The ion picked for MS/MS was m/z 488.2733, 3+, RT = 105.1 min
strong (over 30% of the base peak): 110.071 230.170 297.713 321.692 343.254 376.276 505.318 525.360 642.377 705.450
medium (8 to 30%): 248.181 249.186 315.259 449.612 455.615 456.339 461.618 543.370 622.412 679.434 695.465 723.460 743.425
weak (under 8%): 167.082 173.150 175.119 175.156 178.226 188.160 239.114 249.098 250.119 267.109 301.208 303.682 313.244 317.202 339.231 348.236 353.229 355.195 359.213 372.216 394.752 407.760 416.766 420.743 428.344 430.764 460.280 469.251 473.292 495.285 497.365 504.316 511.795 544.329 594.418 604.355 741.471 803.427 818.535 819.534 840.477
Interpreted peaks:
y1 +K[TMT6plex]: 376.276
y2 +E: 505.318
y3 +H: 642.377
y3(2+): 321.692
y4 +T: 743.425
y4(2+): 372.216
y5 +P: 840.477
y5(2+): 420.743
b1 +[TMT6plex]-L: 343.254
b2 +L: 456.339
y7-H3PO4(2+): 511.795
b3-H3PO4: 525.360
b4-H3PO4: 622.412
b5-H3PO4: 723.460
b5-H2O: 803.427
b6-H3PO4(2+): 430.764
b7-H3PO4(2+): 495.285
a1: 315.259
a2: 428.344
p-H3PO4(3+): 455.615
int. TH: 239.114
int. HE-H2O: 249.098
int. HE: 267.109
H immonium: 110.071
cleaved tag: 230.170
Peptide candidates:
1. [TMT6plex]-LLS[Phospho]PTHEK[TMT6plex], confident
PTMs: a TMT 6/10/11-plex tag on the N-terminus, phosphorylation on S3 and a TMT 6/10/11-plex tag on K8
Monoisotopic mass: 1461.7998 Da
Error: -1.2 ppm
Explained intensity: 66%
Backbone bonds with an ion: 7 of 7
Source protein: Ubiquitin carboxyl-terminal hydrolase 10 (Usp10, P52479)
Location: 539-546

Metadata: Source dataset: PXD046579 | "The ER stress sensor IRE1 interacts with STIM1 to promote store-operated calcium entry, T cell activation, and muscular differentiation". The biological source of the sample is Mus musculus. Peptides were generated by digestion with trypsin. Instrument: Orbitrap Fusion Lumos, HCD.